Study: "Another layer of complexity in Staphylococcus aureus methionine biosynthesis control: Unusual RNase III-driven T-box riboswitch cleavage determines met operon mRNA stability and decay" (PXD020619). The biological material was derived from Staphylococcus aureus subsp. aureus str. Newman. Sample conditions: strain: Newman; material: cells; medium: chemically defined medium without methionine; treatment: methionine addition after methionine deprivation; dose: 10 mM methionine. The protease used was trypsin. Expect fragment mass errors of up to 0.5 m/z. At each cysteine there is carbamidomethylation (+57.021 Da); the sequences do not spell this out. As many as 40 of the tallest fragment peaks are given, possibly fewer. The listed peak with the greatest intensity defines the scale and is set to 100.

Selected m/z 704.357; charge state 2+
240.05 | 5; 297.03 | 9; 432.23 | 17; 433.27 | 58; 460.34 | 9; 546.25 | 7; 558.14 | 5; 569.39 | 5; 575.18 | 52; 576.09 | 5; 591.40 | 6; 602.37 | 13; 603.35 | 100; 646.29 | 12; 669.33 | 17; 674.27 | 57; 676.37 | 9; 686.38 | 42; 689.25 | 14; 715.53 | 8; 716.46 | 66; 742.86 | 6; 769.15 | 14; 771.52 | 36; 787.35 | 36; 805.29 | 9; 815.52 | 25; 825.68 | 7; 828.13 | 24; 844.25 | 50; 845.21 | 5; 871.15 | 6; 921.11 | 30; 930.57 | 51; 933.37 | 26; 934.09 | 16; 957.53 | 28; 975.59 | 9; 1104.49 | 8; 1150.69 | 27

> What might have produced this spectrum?
1. EQGYDVIGIFMK(+8) [very strong, 99%]

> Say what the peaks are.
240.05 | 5 b2-H2O; 297.03 | 9 b3-H2O; 432.23 | 17 ?; 433.27 | 58 y3; 460.34 | 9 b4-H2O; 546.25 | 7 y4; 558.14 | 5 ?; 569.39 | 5 ?; 575.18 | 52 b5-H2O; 576.09 | 5 b5-H2O 13C; 591.40 | 6 ?; 602.37 | 13 ?; 603.35 | 100 y5; 646.29 | 12 ?; 669.33 | 17 ?; 674.27 | 57 b6-H2O; 676.37 | 9 ?; 686.38 | 42 ?; 689.25 | 14 ?; 715.53 | 8 ?; 716.46 | 66 y6; 742.86 | 6 ?; 769.15 | 14 ?; 771.52 | 36 ?; 787.35 | 36 b7-H2O; 805.29 | 9 b7; 815.52 | 25 y7; 825.68 | 7 ?; 828.13 | 24 ?; 844.25 | 50 ?; 845.21 | 5 ?; 871.15 | 6 ?; 921.11 | 30 ?; 930.57 | 51 y8; 933.37 | 26 ?; 934.09 | 16 ?; 957.53 | 28 b9-H2O; 975.59 | 9 b9; 1104.49 | 8 b10-H2O; 1150.69 | 27 y10